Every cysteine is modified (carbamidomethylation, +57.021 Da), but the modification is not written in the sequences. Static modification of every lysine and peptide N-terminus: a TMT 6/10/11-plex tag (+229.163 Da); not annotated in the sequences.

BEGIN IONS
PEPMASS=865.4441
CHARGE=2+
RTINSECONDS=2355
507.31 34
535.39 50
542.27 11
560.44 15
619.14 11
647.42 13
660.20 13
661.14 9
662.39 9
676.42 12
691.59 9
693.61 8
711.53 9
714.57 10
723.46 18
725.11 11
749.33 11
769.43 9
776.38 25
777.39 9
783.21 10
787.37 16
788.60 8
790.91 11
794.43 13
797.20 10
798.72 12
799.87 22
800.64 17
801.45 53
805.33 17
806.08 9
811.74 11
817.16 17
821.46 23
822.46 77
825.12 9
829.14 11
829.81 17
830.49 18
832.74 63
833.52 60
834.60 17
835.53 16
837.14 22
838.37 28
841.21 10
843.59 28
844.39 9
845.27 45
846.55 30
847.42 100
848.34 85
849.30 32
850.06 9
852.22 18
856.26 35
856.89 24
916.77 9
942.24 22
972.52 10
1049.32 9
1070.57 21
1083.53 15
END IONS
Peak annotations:
| m/z | ion |
|---|---|
| 856.26 | precursor-H2O++ |
| 1070.57 | b8 |
| 1083.53 | y10 |
| 647.42 | b3 |
| 660.20 | y5 |
Sequences that fit:
- FRNPPGGDNLEER [80%]

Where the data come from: Organism(s): Homo sapiens. Recorded for this sample: fraction: 17. Digestion was done with trypsin. MS2 spectra: CID, acquired on Orbitrap Fusion Lumos. Fragments were measured at unit resolution, so match them within 0.5 m/z.